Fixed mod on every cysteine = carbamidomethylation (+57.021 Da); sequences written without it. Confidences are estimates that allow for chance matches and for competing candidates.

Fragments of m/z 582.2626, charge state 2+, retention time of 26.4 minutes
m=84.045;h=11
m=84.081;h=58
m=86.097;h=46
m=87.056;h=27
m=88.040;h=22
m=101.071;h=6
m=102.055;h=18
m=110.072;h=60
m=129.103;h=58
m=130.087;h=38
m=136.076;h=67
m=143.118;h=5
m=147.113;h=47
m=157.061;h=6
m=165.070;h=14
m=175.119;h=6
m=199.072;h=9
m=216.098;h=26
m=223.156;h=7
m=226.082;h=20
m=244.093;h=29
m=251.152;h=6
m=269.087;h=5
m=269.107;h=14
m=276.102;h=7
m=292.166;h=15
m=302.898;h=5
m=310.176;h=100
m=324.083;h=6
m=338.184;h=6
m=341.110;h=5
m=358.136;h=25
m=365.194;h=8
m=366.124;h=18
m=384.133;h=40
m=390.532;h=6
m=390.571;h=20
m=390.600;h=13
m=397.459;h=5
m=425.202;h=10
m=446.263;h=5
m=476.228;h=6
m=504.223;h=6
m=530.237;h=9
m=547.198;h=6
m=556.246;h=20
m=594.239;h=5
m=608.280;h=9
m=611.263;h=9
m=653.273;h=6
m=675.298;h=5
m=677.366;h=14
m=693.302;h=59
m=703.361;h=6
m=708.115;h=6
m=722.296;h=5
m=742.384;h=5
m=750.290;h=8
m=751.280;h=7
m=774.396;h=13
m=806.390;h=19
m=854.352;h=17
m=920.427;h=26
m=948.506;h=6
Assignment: NENLHMDYK
Probability: 0.99
Modifications: none | Formula: C49H74N14O17S | Explained intensity: 79% | Bonds covered: 7 of 8 | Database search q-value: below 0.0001 | Measured neutral mass: 1162.511 Da | Residues the ladder does not order: N1-E2
Peak labels: {"84.045": "E-18 immonium", "84.081": "K-17 immonium", "86.097": "L/I immonium", "87.056": "a1", "88.040": "D immonium", "102.055": "E immonium", "110.072": "H immonium", "129.103": "y1-18", "130.087": "y1-17", "136.076": "Y immonium", "147.113": "y1", "216.098": "a2", "223.156": "int(LH-28)", "226.082": "b2-18", "244.093": "b2", "251.152": "int(LH)", "269.107": "int(HM)", "292.166": "y2-18", "310.176": "y2", "341.110": "b3-17", "358.136": "b3", "365.194": "int(NLH)", "384.133": "int(HMD)", "425.202": "y3", "547.198": "int(HMDY)", "556.246": "y4", "608.280": "b5", "675.298": "y5-18", "693.302": "y5", "722.296": "b6-17", "806.390": "y6", "854.352": "b7", "920.427": "y7"}

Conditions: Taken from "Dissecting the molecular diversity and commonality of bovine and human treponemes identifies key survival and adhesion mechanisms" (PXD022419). Sample details: organism: Treponema phagedenis; material: cell pellet. Digestion of the proteins employed trypsin. Instrument of acquisition: Q Exactive.